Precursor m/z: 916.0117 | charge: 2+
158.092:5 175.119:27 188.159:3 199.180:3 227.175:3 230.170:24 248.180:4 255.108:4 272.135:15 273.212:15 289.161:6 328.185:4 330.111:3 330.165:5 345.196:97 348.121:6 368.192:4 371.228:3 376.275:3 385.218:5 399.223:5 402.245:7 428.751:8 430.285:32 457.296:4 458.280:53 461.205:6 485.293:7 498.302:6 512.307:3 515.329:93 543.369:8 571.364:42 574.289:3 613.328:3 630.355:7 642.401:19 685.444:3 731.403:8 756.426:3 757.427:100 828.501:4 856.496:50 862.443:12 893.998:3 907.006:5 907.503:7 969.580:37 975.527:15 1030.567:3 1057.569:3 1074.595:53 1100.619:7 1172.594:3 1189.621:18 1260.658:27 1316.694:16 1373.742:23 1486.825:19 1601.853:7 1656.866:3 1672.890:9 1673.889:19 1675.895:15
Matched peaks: 158.09: y1-NH3, 175.12: y1, 199.18: IL-CO internal, 227.18: IL internal, 230.17: whole tag, 272.14: y2-NH3, 289.16: y2, 328.19: DVL internal, 330.11: MTD-H2O internal, 330.17: TDL internal, 345.20: b1, 348.12: MTD internal, 385.22: y3-NH3, 399.22: LADV internal, 402.25: y3, 430.29: a2, 458.28: b2, 461.21: LMTD internal, 498.30: y4-NH3, 515.33: y4, 543.37: a3, 571.36: b3, 613.33: y5-NH3, 630.36: y5, 642.40: b4, 731.40: y6, 757.43: b5, 828.50: a6, 856.50: b6, 862.44: y7, 907.01: precursor-H2O++, 907.50: precursor-NH3++, 969.58: b7, 975.53: y8, 1057.57: y9-NH3, 1074.60: y9, 1100.62: b8, 1172.59: y10-NH3, 1189.62: y10, 1260.66: y11, 1316.69: b10, 1373.74: y12, 1486.83: y13
Candidates, best first: {"[TMT6plex]-DILADVLMTDLLNR": 0.99}
Formula: C77[13C]4H140N19[15N]O25S
Mass error: -1.9 ppm
Explained intensity: 88%
Bond coverage: 13 of 13
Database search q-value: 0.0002
Precursor neutral mass: 1830.009 Da
Order taken from the database: none

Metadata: The sample was prepared from Drosophila melanogaster. Conditions of this sample: run type: fraction series; strain: w1118; material: thorax (skeletal muscle), male; mixed conditions: age 1 week and 8 weeks; fraction: 1. Enzyme: trypsin. Fragment spectra were generated by HCD and measured on Orbitrap Fusion.